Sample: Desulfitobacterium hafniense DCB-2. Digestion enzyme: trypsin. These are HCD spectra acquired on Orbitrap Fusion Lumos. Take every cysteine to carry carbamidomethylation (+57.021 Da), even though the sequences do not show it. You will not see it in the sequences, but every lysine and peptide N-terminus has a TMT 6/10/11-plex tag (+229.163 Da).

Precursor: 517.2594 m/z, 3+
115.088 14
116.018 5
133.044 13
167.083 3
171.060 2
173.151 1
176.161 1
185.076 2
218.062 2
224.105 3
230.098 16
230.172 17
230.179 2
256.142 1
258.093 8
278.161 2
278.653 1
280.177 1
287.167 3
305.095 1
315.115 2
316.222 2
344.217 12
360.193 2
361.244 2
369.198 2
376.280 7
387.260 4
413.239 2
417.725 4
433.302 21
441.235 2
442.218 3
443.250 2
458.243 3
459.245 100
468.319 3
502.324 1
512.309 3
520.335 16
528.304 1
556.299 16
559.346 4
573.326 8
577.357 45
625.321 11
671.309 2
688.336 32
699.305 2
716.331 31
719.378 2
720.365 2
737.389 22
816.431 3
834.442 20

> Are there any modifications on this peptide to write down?
The answer is no.

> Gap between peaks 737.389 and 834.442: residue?
The distance between the peaks is 97.053, which fits the residue mass of proline (P), 97.053.

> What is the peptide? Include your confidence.
NDPCPCGSGK, secure, 99%

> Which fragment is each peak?
imm C(cam) = 133.04, int CG = 218.06, int PC-CO = 230.10, tag ion = 230.17, int PC = 258.09, y4-H2O++ = 280.18, int CGS = 305.10, int PCG = 315.12, a1+ = 316.22, b1+ = 344.22, y5-H2O++ = 360.19, y5++ = 369.20, y1+ = 376.28, y6++ = 417.73, y2+ = 433.30, b2-H2O+ = 441.24, b2-NH3+ = 442.22, b2+ = 459.25, y3-H2O+ = 502.32, y3+ = 520.34, a3+ = 528.30, b3+ = 556.30, y4-H2O+ = 559.35, y4+ = 577.36, a4+ = 688.34, b4-NH3+ = 699.31, b4+ = 716.33, y5-H2O+ = 719.38, y5-NH3+ = 720.37, y5+ = 737.39, y6-H2O+ = 816.43, y6+ = 834.44